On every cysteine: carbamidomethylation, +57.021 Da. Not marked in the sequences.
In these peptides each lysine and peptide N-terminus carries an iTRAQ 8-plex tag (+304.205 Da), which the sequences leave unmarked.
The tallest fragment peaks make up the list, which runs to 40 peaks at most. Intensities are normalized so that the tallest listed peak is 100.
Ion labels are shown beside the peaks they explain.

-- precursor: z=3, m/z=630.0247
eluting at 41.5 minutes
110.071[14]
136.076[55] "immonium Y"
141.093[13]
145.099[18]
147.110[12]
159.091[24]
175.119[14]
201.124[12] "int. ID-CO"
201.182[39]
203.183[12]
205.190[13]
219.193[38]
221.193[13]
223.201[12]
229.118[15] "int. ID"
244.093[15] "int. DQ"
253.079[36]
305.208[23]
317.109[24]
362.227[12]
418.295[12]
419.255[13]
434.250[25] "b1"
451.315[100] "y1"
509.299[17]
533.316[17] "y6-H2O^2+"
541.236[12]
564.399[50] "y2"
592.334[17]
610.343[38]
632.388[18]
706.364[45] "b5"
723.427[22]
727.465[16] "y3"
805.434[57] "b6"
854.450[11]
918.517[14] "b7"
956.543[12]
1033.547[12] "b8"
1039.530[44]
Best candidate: EGASGVIDQYIK - 0.99
Formula: C70[13C]14H138N20[15N]2O26; Calculated mass: 1887.0563 Da; Precursor mass error: -2.1 ppm; Share of listed intensity explained: 45%; Backbone bonds with an ion: 8 of 11; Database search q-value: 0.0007

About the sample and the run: Organism of origin: Penaeus vannamei. The sample: material: hepatopancreas; treatment: white spot syndrome virus infection; time: 12 h post infection. Proteins were proteolysed with trypsin. Acquisition instrument: Q Exactive HF.